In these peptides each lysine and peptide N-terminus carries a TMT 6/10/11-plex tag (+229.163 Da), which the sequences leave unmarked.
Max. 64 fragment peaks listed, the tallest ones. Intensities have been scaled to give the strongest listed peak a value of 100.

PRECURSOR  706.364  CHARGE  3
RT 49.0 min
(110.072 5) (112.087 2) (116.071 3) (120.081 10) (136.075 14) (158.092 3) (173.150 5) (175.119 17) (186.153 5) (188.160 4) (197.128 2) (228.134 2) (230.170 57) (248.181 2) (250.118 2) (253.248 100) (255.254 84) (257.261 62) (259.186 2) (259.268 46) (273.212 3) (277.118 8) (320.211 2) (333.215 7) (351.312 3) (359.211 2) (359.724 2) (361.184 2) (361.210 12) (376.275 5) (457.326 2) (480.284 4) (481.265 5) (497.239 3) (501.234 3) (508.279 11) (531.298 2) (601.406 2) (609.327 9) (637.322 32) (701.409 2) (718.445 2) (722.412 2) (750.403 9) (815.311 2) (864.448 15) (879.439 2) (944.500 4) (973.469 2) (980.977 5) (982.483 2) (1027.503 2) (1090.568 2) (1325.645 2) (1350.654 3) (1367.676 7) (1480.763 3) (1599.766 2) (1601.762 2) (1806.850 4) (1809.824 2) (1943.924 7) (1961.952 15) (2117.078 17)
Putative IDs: {"MFEINYENEKGER": 0.99}
Mods: only the fixed ones
Molecular formula: C87[13C]8H147N21[15N]2O29S
Calculated monoisotopic mass: 2116.0665 Da
Cleavages seen: 10 of 12
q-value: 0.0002
Protein match: proline--tRNA ligase (KIW84_030807, A0A9D4XU55)
Protein positions: 287-299
Organism: Pisum sativum
Order not fixed by the main ion series: N8-E9, G11-E12
Marked peaks: cleaved tag (230.170), b3 (637.322), y1 (175.119), precursor (2117.078), b5 (864.448), imm. Y (136.075), b1 (361.210), b2 (508.279), imm. F (120.081), b4 (750.403), a3 (609.327), y9 (1367.676), a1 (333.215), y6^2+ (481.265), a2 (480.284), y6-NH3 (944.500), y9-NH3 (1350.654), y1-NH3 (158.092), y10 (1480.763), y3 (361.184), b6 (1027.503), y4-NH3 (701.409), y4^2+ (359.724), y7 (1090.568), y4 (718.445), a4 (722.412), imm. R-NH3 (112.087)

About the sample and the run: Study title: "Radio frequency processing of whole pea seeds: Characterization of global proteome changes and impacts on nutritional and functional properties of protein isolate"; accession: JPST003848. Sample origin: Lathyrus oleraceus subsp. oleraceus. The sample: material: seed protein isolate. Digestion: trypsin. The experiment used Q Exactive as its mass spectrometer.